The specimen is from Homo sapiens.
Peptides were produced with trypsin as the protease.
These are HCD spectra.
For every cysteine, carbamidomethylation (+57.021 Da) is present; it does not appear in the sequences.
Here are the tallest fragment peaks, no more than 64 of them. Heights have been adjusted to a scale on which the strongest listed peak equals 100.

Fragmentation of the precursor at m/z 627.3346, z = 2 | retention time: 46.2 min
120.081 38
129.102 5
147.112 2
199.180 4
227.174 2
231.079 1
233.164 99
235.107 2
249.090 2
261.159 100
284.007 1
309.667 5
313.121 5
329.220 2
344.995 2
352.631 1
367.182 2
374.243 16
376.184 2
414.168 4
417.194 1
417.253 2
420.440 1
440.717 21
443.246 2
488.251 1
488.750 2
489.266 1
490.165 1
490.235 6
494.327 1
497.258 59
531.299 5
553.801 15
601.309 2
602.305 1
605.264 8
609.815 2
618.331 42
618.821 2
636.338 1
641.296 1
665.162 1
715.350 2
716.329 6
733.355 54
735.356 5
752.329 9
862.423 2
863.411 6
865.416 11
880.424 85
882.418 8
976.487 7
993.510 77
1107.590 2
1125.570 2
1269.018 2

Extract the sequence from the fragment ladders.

Given a precursor m/z of 627.3346 and a charge of 2+, the neutral mass equals 1252.655 Da.

y ions: C-terminus first, starting mass water plus a proton (19.018):
y1 147.112: +128.094 = K
y3 417.253: +270.141 = a gap that fits N + R (order open)
y4 531.299: +114.046 = N
y5 618.331: +87.032 = S
y6 733.355: +115.024 = D
y7 880.424: +147.069 = F
y8 993.510: +113.086 = L/I
Going from the last y ion to the whole peptide (MH+): 260.15 = a gap that fits F + L/I (order open)

b series, read from the N-terminus, starting from a proton (1.007):
b2 261.159: +260.152 = a gap that fits F + L/I (order open)
b3 374.243: +113.084 = L/I
b5 636.338: +262.095 = a gap that fits D + F, or M + M (order open)

Result: [260.152 Da]LFDSN[270.141 Da]K, incomplete where a mass is shown. Any L could be I.

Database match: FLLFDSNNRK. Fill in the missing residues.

Gap 260.152 -> FL (260.152)
Gap 270.141 -> NR (270.144)
Its calculated mass is 1252.656 Da, and the precursor gives 1252.655.

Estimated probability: 99%
Fragment assignments: 147.112 = y(1), 417.253 = y(3), 531.299 = y(4), 618.331 = y(5), 309.667 = y(5)++, 733.355 = y(6), 367.182 = y(6)++, 880.424 = y(7), 440.717 = y(7)++, 993.510 = y(8), 497.258 = y(8)++, 553.801 = y(9)++, 261.159 = b(2), 374.243 = b(3), 636.338 = b(5), 129.102 = y(1)-H2O, 601.309 = y(5)-NH3, 715.350 = y(6)-H2O, 716.329 = y(6)-NH3, 976.487 = y(8)-NH3, 488.251 = y(8)-H2O++, 233.164 = a(2), 618.821 = p-NH3++, 199.180 = int LL-CO, 227.174 = int LL, 376.184 = int LFD, 489.266 = int LLFD, 120.081 = F immonium